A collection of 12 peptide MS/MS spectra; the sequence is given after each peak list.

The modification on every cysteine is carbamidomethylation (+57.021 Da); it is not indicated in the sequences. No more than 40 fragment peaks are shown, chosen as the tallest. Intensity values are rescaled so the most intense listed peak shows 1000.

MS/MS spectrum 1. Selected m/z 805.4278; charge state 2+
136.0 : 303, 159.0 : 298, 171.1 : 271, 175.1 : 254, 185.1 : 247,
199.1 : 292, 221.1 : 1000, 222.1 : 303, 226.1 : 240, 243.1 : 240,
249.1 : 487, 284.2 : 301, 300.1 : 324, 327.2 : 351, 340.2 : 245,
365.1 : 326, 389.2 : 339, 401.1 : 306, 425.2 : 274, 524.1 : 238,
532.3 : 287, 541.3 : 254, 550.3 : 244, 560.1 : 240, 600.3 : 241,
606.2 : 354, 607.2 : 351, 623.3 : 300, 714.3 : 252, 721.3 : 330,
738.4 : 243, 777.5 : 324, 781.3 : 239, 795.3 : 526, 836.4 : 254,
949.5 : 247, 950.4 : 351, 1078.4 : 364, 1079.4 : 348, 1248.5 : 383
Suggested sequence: TFLGLELDENLFAK
Confidence: 99%
Chemical formula: C75H116N16O23
Measured neutral mass: 1608.841 Da
Residues whose order the peaks leave open: T1-F2, G4-L5, E9-L11, F12-K14
Fragment ions: 221.1 a2 | 249.1 b2 | 365.1 y3 | 401.1 b4-H2O | 532.3 b5 | 721.3 y6 | 836.4 y7 | 949.5 y8 | 1078.4 y9 | 1248.5 y11

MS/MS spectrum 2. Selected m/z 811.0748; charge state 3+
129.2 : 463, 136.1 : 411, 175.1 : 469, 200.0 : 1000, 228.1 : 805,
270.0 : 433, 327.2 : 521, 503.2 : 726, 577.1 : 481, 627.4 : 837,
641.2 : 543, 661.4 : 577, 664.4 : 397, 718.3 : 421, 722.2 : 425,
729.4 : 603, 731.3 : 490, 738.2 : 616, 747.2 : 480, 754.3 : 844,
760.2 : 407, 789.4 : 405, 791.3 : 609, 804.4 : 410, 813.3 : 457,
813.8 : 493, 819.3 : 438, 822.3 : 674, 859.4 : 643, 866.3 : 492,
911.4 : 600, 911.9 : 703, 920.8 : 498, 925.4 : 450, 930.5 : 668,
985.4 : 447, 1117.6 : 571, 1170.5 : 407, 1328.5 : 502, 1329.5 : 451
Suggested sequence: NLVLGLPVHCLDDYSSCLLSR
Confidence: 90%
Chemical formula: C105H171N29O33S2
Measured neutral mass: 2430.203 Da
Residues whose order the peaks leave open: N1-L2, L4-L6, P7-V8, H9-C10, L11-D13, S15-S20
Fragment ions: 136.1 immonium Y | 175.1 y1 | 200.0 a2 | 228.1 b2 | 327.2 b3 | 813.8 y13++ | 822.3 y7 | 911.9 y15++ | 985.4 y8 | 1328.5 y11 | 1329.5 y11 isotope

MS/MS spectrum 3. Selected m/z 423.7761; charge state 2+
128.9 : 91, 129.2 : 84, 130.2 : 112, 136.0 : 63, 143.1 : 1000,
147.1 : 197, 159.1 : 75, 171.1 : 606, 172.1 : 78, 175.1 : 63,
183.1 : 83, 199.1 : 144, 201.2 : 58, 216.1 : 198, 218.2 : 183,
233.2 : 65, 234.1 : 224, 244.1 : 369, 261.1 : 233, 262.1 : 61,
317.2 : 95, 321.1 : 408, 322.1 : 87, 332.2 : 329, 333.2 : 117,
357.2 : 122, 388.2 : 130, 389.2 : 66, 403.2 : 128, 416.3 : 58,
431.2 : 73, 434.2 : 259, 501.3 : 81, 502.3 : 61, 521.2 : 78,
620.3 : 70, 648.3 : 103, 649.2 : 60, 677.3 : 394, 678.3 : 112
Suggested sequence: VVFLAVAK
Confidence: 99%
Chemical formula: C42H71N9O9
Measured neutral mass: 845.538 Da
Residues whose order the peaks leave open: none
Fragment ions: 147.1 y1 | 171.1 a2 | 199.1 b2 | 201.2 y2-NH3 | 218.2 y2 | 317.2 y3 | 388.2 y4 | 431.2 a4 | 501.3 y5 | 648.3 y6

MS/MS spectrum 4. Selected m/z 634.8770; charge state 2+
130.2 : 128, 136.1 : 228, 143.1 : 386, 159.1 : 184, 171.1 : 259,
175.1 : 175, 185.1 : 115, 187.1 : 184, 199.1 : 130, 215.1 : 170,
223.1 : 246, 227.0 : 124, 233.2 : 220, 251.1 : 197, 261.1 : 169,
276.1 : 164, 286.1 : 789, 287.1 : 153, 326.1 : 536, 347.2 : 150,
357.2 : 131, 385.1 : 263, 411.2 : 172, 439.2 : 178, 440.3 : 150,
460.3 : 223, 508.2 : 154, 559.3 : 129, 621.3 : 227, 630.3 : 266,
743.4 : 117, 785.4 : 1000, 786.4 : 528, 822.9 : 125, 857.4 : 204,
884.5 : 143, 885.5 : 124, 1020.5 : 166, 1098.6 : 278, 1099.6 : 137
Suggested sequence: AVDVVPEVISIK
Confidence: 99%
Chemical formula: C58H101N13O18
Measured neutral mass: 1267.739 Da
Residues whose order the peaks leave open: A1-V2, P6-E7, S10-K12
Fragment ions: 143.1 a2 | 171.1 b2 | 286.1 b3 | 347.2 y3 | 357.2 a4 | 385.1 b4 | 460.3 y4 | 559.3 y5 | 785.4 y7 | 786.4 y7 isotope | 884.5 y8 | 1098.6 y10 | 1099.6 y10 isotope

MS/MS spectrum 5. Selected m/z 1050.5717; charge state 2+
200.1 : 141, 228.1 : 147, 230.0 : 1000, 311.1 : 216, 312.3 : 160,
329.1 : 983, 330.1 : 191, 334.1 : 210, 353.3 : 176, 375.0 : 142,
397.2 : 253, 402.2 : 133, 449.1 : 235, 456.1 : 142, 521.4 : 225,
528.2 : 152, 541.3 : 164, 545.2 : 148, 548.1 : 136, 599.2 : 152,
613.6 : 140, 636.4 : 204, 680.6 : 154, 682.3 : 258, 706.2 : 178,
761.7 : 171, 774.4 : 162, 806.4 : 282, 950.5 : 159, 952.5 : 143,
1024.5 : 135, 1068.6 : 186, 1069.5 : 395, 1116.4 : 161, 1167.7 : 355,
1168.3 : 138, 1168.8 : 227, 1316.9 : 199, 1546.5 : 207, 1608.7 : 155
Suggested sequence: TQVYLNTLVVYAVDNFLK
Confidence: 90%
Chemical formula: C99H154N22O28
Measured neutral mass: 2099.129 Da
Residues whose order the peaks leave open: T1-Q2, Y4-L8, V10-Y11, A12-V13, N15-K18
Fragment ions: 230.0 b2 | 311.1 b3-H2O | 329.1 b3 | 521.4 y4 | 636.4 y5 | 806.4 y7 | 952.5 y8-NH3 | 1068.6 y9 | 1167.7 y10

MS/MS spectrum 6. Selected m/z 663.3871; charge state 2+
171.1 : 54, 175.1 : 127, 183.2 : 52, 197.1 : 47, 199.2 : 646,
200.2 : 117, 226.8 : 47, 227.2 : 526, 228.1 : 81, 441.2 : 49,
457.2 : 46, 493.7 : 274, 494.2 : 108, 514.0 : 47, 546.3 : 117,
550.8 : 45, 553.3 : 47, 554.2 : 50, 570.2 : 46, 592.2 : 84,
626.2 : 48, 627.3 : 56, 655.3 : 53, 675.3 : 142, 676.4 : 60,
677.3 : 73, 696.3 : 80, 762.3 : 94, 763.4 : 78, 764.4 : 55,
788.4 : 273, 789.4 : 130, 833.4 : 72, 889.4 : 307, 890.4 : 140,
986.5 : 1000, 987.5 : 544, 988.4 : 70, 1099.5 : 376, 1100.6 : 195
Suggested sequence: IILPTLEELER
Confidence: 99%
Chemical formula: C60H104N14O19
Measured neutral mass: 1324.760 Da
Residues whose order the peaks leave open: E8-E10
Fragment ions: 175.1 y1 | 199.2 a2 | 227.2 b2 | 493.7 y8++ | 546.3 y4 | 675.3 y5 | 676.4 y5 isotope | 788.4 y6 | 789.4 y6 isotope | 889.4 y7 | 890.4 y7 isotope | 986.5 y8 | 987.5 y8 isotope | 1099.5 y9 | 1100.6 y9 isotope

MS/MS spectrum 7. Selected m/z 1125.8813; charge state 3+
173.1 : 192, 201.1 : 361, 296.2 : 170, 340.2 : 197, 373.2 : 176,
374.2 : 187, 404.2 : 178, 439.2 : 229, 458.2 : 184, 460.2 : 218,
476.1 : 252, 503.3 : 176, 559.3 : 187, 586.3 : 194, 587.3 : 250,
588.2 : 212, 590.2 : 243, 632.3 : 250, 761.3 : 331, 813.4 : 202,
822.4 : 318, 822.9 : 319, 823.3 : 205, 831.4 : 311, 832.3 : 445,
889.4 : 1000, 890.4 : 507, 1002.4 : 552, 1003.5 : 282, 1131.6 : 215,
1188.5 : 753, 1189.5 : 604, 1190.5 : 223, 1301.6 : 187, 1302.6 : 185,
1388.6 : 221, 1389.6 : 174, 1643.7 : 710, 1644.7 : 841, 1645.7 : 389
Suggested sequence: LSLSGDTDITEEDDKLPGTSLGELGAEEVTQR
Confidence: 90%
Chemical formula: C140H231N37O59
Measured neutral mass: 3374.622 Da
Residues whose order the peaks leave open: L1-S2, L3-G5, D6-L16, P17-T19, T30-R32
Fragment ions: 173.1 a2 | 201.1 b2 | 296.2 b3-H2O | 373.2 a4 | 404.2 y3 | 458.2 b5 | 503.3 y4 | 632.3 y5 | 761.3 y6 | 813.4 y16-H2O++ | 822.9 y16++ | 832.3 y7 | 889.4 y8 | 890.4 y8 isotope | 1002.4 y9 | 1131.6 y10 | 1188.5 y11 | 1189.5 y11 isotope | 1301.6 y12 | 1302.6 y12 isotope | 1388.6 y13 | 1389.6 y13 isotope | 1643.7 y16 | 1644.7 y16 isotope

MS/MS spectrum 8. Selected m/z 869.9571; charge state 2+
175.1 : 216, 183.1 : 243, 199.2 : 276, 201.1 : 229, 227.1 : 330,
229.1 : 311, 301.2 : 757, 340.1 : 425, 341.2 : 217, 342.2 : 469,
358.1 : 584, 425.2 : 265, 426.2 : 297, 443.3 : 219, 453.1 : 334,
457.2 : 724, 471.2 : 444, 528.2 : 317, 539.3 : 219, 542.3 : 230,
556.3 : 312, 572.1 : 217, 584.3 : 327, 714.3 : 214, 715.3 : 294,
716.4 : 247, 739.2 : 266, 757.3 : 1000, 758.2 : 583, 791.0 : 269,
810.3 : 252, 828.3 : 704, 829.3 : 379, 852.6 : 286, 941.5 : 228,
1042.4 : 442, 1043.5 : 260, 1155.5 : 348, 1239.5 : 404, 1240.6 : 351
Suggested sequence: ELDLLLTIAPEDDPGK
Confidence: 99%
Chemical formula: C77H127N17O28
Measured neutral mass: 1737.900 Da
Residues whose order the peaks leave open: E1-D3, P10-D13, P14-K16
Fragment ions: 301.2 y3 | 340.1 b3-H2O | 358.1 b3 | 443.3 a4 | 453.1 b4-H2O | 471.2 b4 | 556.3 a5 | 584.3 b5 | 757.3 y7 | 758.2 y7 isotope | 810.3 y8-H2O | 828.3 y8 | 829.3 y8 isotope | 941.5 y9 | 1042.4 y10 | 1043.5 y10 isotope | 1155.5 y11

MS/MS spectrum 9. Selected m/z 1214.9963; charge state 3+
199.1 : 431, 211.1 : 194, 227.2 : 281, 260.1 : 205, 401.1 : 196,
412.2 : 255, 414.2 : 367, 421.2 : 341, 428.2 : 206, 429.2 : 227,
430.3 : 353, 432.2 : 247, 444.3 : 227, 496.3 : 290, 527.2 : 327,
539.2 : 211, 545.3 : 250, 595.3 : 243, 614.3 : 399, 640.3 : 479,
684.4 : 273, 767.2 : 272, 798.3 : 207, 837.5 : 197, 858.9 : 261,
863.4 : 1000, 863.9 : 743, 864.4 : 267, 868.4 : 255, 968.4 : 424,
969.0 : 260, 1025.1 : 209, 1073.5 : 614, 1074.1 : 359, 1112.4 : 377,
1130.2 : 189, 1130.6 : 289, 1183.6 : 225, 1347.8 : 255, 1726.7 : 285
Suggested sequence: LIDSQTINVEGVDLPLPLPGSHNASNYLAALAVLK
Confidence: 90%
Chemical formula: C164H268N42O51
Measured neutral mass: 3641.967 Da
Residues whose order the peaks leave open: D3-S4, Q5-D13, P17-L18, P19-H22, N23-A29, A30-L31, A32-V33, L34-K35
Fragment ions: 199.1 a2 | 227.2 b2 | 260.1 y2 | 401.1 a4 | 412.2 y4-H2O or b4-NH3 | 429.2 b4 | 430.3 y4 | 539.2 b5-H2O | 614.3 y6 | 640.3 b6-H2O or y19-H2O+++ | 798.3 y8 or b15++ | 863.4 y17++ | 868.4 b8-NH3 | 968.4 y19++ | 1025.1 y20++ | 1073.5 y21++ | 1130.6 y22++ | 1347.8 y13

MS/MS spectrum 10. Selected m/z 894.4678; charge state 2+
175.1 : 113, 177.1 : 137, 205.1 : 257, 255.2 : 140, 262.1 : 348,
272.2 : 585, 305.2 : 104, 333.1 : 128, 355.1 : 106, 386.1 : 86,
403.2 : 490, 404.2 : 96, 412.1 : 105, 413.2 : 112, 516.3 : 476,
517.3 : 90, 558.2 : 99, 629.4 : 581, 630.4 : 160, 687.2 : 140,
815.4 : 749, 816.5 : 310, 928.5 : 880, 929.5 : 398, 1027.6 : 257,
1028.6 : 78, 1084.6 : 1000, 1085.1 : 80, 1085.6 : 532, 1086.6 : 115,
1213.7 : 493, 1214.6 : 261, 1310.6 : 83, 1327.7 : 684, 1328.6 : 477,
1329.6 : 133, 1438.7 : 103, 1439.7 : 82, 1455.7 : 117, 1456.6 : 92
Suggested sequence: GFGAQNEGVLWLLMPR
Confidence: 99%
Chemical formula: C82H126N22O21S
Measured neutral mass: 1786.921 Da
Residues whose order the peaks leave open: G1-F2
Fragment ions: 175.1 y1 | 177.1 a2 | 205.1 b2 | 255.2 y2-NH3 | 262.1 b3 | 272.2 y2 | 305.2 a4 | 333.1 b4 | 386.1 y3-NH3 | 403.2 y3 | 404.2 y3 isotope | 516.3 y4 | 517.3 y4 isotope | 558.2 b6-NH3 | 629.4 y5 | 630.4 y5 isotope | 687.2 b7-NH3 | 815.4 y6 | 816.5 y6 isotope | 928.5 y7 | 929.5 y7 isotope | 1027.6 y8 | 1028.6 y8 isotope | 1084.6 y9 | 1213.7 y10 | 1214.6 y10 isotope | 1310.6 y11-NH3 | 1327.7 y11 | 1328.6 y11 isotope | 1438.7 y12-NH3 | 1439.7 y12-NH3 isotope | 1455.7 y12 | 1456.6 y12 isotope

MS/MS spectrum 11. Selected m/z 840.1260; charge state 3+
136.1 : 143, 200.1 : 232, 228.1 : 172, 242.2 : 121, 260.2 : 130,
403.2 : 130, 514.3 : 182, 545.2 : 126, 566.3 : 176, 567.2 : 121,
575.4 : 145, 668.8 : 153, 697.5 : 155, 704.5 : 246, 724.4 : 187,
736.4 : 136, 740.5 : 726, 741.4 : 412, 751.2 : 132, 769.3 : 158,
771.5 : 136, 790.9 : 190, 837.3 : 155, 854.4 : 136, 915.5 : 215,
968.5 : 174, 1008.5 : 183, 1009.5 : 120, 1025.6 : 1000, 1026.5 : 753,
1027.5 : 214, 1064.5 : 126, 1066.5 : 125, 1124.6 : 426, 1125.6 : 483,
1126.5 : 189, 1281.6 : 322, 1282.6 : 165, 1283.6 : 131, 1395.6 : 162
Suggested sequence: TGTLTTGHPTVTNIVGNNPELLLR
Confidence: 90%
Chemical formula: C109H184N32O36
Measured neutral mass: 2517.356 Da
Residues whose order the peaks leave open: T1-T3, L4-H8, P9-V11, T12-N13, P19-E20, L21-R24
Fragment ions: 242.2 b3-H2O | 260.2 b3 | 514.3 y4 | 575.4 b12-H2O++ or b6 | 740.5 y6 | 741.4 y6 isotope | 769.3 b8 | 854.4 y7 | 968.5 y8 | 1008.5 y9-NH3 | 1009.5 y9-NH3 isotope | 1025.6 y9 | 1026.5 y9 isotope | 1064.5 y20-H2O++ | 1066.5 b11 | 1124.6 y10 | 1281.6 b13 | 1282.6 b13 isotope

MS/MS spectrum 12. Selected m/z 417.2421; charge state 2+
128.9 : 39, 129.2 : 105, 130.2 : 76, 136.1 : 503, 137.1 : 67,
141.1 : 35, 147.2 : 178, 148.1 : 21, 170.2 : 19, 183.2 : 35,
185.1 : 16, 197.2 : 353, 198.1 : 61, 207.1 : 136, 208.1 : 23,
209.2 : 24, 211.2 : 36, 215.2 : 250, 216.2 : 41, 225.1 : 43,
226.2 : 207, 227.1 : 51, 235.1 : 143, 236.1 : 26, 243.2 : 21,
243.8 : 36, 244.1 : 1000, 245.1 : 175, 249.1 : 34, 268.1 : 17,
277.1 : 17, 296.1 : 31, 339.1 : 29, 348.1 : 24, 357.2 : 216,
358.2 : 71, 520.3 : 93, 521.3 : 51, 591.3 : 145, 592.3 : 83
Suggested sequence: ELAYLPK
Confidence: 99%
Chemical formula: C40H64N8O11
Measured neutral mass: 832.470 Da
Residues whose order the peaks leave open: E1-L2
Fragment ions: 136.1 immonium Y | 147.2 y1 | 215.2 a2 | 225.1 b2-H2O | 226.2 y2-H2O | 243.2 b2 | 244.1 y2 | 339.1 y3-H2O | 357.2 y3 | 358.2 y3 isotope | 520.3 y4 | 591.3 y5

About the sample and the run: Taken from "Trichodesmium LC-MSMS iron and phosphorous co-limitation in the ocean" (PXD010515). The sample was obtained from Trichodesmium erythraeum IMS101. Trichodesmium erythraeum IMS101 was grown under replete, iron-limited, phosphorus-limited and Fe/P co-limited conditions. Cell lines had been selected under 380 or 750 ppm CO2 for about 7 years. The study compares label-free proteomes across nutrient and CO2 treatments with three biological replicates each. The sample: strain: IMS101. Digest: trypsin. Instrument of acquisition: Orbitrap Fusion. Expect fragment mass errors of up to 0.5 m/z.